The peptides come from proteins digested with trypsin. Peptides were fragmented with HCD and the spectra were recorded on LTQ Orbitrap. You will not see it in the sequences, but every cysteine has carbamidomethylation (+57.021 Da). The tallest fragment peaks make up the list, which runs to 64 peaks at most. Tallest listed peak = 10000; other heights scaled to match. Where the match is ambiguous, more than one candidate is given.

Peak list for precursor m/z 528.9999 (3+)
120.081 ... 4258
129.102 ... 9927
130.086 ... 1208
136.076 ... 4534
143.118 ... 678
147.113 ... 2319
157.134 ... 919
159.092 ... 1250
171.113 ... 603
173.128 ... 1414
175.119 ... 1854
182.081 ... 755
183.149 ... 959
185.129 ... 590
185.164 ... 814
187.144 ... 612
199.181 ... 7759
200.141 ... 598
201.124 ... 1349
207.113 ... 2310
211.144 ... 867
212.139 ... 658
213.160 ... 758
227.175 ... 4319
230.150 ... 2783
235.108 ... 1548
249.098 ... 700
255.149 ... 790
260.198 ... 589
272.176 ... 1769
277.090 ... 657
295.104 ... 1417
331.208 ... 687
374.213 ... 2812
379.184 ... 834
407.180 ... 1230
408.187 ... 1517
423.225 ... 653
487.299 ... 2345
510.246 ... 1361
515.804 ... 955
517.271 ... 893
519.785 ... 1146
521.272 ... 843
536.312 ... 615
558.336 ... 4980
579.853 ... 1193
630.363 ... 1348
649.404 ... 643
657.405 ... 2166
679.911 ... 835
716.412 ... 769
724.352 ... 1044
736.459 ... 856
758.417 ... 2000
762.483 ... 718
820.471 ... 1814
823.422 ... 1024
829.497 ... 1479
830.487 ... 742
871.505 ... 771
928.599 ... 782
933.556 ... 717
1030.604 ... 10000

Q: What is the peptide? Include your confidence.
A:
* ILVTKPLYVALAQR (confidence 0.99)

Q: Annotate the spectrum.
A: imm Y at 136.076; VA-28 internal at 143.118; AL-28 internal at 157.134; VA internal at 171.113; VT-28 internal at 173.128; y1 at 175.119; PL-28 internal at 183.149; AL internal at 185.129; LV-28 internal at 185.164; a2 at 199.181; VT internal at 201.124; PL internal at 211.144; TK-18 internal at 212.139; LV internal at 213.160; b2 at 227.175; TK internal at 230.150; y3 at 374.213; y4 at 487.299; y9^2+ at 515.804; y5 at 558.336; y10^2+ at 579.853; y6 at 657.405; y12^2+ at 679.911; y13^2+ at 736.459; y7 at 820.471; y8 at 933.556; y9 at 1030.604